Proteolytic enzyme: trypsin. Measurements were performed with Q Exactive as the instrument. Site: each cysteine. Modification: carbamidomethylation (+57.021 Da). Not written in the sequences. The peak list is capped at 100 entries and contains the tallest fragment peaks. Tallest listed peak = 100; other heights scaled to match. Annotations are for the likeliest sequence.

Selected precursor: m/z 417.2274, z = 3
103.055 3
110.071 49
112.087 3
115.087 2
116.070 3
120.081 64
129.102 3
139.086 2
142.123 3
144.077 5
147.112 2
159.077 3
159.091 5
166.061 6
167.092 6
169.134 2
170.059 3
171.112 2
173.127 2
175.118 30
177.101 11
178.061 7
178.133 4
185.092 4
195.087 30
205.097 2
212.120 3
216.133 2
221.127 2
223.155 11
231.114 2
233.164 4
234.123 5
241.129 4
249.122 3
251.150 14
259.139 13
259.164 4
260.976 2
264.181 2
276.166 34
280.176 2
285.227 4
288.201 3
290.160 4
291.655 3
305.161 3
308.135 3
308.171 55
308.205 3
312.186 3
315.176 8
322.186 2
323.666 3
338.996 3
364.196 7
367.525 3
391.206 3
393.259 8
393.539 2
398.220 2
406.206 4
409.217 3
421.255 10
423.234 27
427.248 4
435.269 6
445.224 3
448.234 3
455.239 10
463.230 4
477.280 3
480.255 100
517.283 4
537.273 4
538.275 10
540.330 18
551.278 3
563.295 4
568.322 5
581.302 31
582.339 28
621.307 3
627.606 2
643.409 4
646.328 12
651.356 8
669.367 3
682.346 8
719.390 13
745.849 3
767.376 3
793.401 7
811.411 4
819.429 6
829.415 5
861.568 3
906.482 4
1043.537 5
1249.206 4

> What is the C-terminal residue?
Residue: arginine (R).

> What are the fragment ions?
- imm H, 110.071
- imm R-NH3, 112.087
- imm F, 120.081
- internal-TG, 159.077
- internal-GH-CO, 167.092
- b2, 171.112
- y1, 175.118
- internal-GF-CO, 177.101
- internal-GH, 195.087
- internal-GF, 205.097
- y3(2+), 212.120
- internal-FT-CO, 221.127
- internal-HI-CO, 223.155
- internal-FT-H2O, 231.114
- internal-FT, 249.122
- internal-HI, 251.150
- y2-NH3, 259.139
- y2, 276.166
- a3, 280.176
- b3-H2O, 290.160
- b3, 308.171
- a4, 393.259
- internal-HIF, 398.220
- y3-NH3, 406.206
- b4, 421.255
- y3, 423.234
- internal-GHIF, 455.239
- y4-NH3, 463.230
- y4, 480.255
- b10(2+), 538.275
- a5, 540.330
- y5-H2O, 563.295
- b5, 568.322
- y5, 581.302
- b6-H2O, 651.356
- b6, 669.367
- y6, 682.346
- y7-H2O, 811.411
- y7, 829.415

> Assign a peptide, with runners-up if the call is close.
LGHIFTTGFTR 99%

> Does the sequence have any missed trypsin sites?
Zero.

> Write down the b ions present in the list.
b2, b3, b4, b5, b6 and b10.

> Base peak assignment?
m/z 480.255, ion y4, the last 4 residues (GFTR), charge 1+.